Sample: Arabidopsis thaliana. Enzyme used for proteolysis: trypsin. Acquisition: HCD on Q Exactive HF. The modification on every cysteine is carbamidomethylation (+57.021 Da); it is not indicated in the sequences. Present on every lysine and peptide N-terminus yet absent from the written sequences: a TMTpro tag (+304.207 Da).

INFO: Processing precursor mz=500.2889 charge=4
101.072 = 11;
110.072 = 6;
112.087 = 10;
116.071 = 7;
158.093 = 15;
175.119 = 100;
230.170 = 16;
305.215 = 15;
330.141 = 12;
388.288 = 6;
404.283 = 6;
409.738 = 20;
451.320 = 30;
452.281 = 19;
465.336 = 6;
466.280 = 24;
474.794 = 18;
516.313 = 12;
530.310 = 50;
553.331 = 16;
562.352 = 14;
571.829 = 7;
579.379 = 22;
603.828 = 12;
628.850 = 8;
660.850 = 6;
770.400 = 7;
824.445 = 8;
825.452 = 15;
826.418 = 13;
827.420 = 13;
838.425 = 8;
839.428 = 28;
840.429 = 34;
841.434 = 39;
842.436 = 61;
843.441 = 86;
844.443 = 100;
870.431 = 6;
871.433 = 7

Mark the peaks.
y1 +K: 451.32
y2 +Q: 579.38
b4 2+: 409.74
b5 2+ +L: 466.28
b6 2+ +Q: 530.31
b7 2+ +M(ox): 603.83
b8 2+ +N: 660.85
y2-NH3: 562.35
immonium Q: 101.07
immonium R-NH3: 112.09
cleaved tag: 305.22

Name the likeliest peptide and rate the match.
RVEELQM(ox)NVQK
Confidence in the match: confident
Close rivals: none found

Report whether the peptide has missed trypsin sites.
1, namely after R1.

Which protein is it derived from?
Small ribosomal subunit protein uS3c (rps3, P56798), residues 91 to 101.

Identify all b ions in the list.
b4, b5, b6, b7 and b8.